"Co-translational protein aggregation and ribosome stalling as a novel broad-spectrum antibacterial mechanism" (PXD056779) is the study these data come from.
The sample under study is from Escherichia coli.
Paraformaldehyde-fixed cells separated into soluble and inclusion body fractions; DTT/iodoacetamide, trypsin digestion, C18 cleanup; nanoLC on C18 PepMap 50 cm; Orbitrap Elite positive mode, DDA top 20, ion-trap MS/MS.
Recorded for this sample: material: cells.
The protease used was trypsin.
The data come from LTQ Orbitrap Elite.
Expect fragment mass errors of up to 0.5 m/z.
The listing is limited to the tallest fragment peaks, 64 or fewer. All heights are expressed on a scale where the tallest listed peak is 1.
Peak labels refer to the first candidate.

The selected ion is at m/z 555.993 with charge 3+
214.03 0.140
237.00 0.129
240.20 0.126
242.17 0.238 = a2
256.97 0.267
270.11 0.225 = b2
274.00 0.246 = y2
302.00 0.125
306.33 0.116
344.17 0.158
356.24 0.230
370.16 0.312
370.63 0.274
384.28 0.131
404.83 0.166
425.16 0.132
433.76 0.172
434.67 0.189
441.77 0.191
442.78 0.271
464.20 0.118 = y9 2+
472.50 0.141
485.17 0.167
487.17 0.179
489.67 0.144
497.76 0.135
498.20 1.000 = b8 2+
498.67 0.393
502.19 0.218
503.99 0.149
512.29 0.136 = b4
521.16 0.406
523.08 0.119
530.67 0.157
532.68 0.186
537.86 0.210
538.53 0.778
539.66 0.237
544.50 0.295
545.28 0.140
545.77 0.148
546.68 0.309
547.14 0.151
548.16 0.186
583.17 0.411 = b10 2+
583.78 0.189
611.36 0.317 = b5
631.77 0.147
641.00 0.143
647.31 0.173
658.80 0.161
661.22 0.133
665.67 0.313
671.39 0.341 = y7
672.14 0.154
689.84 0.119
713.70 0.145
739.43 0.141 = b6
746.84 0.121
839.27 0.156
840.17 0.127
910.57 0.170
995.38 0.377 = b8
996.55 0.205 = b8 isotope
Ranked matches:
- (+57.02)-LVLEVQQQLGGGIVR (35%)
- other (65%)
Measured neutral mass: 1664.957 Da